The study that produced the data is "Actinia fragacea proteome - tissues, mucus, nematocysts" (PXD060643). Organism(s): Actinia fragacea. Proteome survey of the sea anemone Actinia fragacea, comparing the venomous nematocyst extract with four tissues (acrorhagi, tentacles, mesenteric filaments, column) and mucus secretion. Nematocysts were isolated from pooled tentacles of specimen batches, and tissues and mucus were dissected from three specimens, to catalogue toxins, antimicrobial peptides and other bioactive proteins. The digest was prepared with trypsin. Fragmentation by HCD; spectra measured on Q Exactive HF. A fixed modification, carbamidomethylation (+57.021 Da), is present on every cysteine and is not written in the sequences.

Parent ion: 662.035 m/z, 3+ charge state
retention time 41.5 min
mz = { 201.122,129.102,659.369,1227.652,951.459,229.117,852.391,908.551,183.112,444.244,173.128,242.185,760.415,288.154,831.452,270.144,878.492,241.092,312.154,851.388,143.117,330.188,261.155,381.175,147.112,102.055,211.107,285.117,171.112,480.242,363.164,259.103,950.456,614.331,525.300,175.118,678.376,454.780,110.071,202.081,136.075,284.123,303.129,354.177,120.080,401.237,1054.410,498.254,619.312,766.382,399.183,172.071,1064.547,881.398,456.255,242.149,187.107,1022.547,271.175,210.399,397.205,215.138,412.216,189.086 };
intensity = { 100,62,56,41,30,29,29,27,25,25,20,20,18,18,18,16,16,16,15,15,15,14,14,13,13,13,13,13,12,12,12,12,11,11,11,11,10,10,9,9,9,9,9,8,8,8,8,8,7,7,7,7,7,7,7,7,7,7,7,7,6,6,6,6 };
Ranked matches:
1. EVTSVLKPGEIATPSTINK, 99%
Modifications: none | Elemental formula: C87H150N22O30 | Monoisotopic mass: 1983.0888 Da | Intensity explained: 56% | Measured neutral mass: 1983.083 Da
Fragment matches: 102.055: a1 | 129.102: y1-H2O | 147.112: y1 | 187.107: internal SV | 189.086: internal TS | 201.122: a2 | 211.107: b2-H2O | 215.138: internal TI | 229.117: b2 | 242.185: internal LK | 261.155: y2 | 270.144: internal ATP | 284.123: internal PGE | 288.154: internal VTS | 312.154: b3-H2O | 330.188: y6 2+ | 397.205: internal PGEI | 399.183: b4-H2O | 401.237: internal TSVL | 412.216: internal KPGE | 498.254: b5-H2O | 614.331: y12 2+ | 659.369: y6 | 678.376: y13 2+ | 760.415: y7 | 831.452: y8 | 878.492: y17 2+ | 1022.547: b10-H2O | 1227.652: y12